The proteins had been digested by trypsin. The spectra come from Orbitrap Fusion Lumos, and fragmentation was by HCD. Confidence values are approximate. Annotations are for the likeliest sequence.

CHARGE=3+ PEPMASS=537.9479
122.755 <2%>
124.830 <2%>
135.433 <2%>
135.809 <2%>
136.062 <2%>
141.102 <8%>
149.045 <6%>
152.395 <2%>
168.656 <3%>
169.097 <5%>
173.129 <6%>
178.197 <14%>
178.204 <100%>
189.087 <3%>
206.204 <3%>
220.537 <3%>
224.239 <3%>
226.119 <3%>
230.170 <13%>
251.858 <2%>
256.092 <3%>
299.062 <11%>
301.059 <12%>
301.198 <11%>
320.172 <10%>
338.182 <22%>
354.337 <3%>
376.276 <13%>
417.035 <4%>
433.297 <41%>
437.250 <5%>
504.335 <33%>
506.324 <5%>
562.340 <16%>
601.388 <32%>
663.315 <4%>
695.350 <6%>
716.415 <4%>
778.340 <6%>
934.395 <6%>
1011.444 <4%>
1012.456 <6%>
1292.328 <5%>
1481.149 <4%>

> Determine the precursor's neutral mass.
1610.822 Da, the result of (m/z minus 1.00728) times 3.

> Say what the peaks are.
y(1) at 376.276 | y(2) at 433.297 | y(3) at 504.335 | y(4) at 601.388 | y(4)++ at 301.198 | y(5) at 716.415 | b(3) at 338.182 | b(4) at 437.250 | b(7) at 695.350 | b(10) at 1011.444 | b(3)-H2O at 320.172 | a(2) at 173.129 | int(PA-CO) at 141.102 | int(PA) at 169.097 | int(PAG) at 226.119 | intact tag at 230.170

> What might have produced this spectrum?
SLHVGSNNSDPAGK[TMT6plex] (almost certain, 99%)

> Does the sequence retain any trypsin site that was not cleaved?
No missed cleavages.